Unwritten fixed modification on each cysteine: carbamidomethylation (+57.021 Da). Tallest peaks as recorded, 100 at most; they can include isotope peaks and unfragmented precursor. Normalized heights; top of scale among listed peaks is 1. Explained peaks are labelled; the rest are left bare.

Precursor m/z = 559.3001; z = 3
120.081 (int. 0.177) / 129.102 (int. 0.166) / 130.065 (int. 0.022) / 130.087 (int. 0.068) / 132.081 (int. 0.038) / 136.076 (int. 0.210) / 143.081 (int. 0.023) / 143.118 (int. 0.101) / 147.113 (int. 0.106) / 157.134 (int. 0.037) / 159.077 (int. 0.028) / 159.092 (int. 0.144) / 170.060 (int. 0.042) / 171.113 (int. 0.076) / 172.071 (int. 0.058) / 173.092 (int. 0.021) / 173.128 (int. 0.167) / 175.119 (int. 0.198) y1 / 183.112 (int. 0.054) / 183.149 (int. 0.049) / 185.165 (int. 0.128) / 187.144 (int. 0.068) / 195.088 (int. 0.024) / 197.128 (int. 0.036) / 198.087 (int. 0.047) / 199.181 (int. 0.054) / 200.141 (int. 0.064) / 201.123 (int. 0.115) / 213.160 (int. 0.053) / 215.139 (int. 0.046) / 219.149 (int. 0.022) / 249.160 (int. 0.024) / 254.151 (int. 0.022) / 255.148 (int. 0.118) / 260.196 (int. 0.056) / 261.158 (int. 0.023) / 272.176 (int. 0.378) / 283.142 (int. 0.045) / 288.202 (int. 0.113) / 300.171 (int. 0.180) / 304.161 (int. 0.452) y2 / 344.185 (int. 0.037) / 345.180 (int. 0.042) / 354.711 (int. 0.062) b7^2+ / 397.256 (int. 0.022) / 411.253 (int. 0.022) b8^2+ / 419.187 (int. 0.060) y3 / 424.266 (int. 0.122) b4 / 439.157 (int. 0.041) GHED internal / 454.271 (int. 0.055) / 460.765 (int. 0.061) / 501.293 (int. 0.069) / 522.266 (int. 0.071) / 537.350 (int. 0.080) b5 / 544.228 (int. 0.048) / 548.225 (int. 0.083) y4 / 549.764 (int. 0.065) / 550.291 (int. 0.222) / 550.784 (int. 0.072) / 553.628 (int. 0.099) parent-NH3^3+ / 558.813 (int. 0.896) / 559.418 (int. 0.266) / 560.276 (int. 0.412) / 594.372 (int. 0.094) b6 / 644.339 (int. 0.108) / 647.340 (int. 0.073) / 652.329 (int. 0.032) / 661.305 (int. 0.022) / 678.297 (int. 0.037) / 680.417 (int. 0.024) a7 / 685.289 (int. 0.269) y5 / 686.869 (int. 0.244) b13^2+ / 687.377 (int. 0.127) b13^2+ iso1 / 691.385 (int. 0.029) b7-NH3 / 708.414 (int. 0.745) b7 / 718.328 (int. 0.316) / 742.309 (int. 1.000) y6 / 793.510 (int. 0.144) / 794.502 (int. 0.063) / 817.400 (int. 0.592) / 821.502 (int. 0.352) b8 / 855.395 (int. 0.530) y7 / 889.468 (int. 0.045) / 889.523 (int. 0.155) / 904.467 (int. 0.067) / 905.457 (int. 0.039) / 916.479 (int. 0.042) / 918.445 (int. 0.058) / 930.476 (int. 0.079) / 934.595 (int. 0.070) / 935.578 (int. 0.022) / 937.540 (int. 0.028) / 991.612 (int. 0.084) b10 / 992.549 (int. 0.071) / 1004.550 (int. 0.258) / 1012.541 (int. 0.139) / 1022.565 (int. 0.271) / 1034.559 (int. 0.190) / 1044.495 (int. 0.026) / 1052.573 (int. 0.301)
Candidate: RGPLLGNIIGHEDER, confident
Elemental formula: C71H118N24O23; Calculated monoisotopic mass: 1674.8802 Da; Share of listed intensity explained: 35%; Cleavages seen: 11 of 14; Neutral mass: 1674.878 Da; Order not shown by the fragments: R1-L4

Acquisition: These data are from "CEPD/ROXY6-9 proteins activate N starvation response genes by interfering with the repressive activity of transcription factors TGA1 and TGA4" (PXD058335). Sample organism: Arabidopsis thaliana. Sample details: strain: Col-0; material: root; treatment: biotin 150 µM, 1 h; extract: streptavidin pull-down of biotinylated proteins. Cleavage enzyme: trypsin. Source instrument: Q Exactive HF. The software merged each recognised isotope cluster into one peak at charge 1.